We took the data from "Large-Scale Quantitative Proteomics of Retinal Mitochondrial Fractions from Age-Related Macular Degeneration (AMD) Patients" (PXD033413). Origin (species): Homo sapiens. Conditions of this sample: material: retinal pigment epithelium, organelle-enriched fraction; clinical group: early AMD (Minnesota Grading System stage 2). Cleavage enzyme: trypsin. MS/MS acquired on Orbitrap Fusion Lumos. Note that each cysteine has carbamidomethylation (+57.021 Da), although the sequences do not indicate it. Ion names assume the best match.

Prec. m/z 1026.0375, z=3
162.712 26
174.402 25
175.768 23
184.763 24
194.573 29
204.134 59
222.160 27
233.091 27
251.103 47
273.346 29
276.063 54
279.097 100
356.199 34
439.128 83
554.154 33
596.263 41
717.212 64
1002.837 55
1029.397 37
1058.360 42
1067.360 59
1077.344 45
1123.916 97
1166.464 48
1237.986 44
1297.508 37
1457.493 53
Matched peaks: 204.134 = y2 | 596.263 = y5 | 1029.397 = y9 | 1166.464 = y10 | 1297.508 = y11 | 1002.837 = y16^2 | 1067.360 = y17^2 | 1123.916 = y18^2 | 1237.986 = y20^2 | 279.097 = b2 | 717.212 = b5 | 1058.360 = y17-H2O^2 | 251.103 = a2 | 276.063 = CD internal | 439.128 = DYC internal | 554.154 = DYCD internal
Sequence: YDYCDILECEEECMHCSGENYDGK (prob. 90%)
Molecular formula: C124H178N32O50S5; Calculated mass: 3075.0973 Da; Explained intensity: 73%; Bond coverage: 11 of 23; Species: Homo sapiens; Observed mass: 3075.091 Da; Order not fixed by the main ion series: Y1-D2, Y3-C4, C9-C13, C16-E19, N20-D22, G23-K24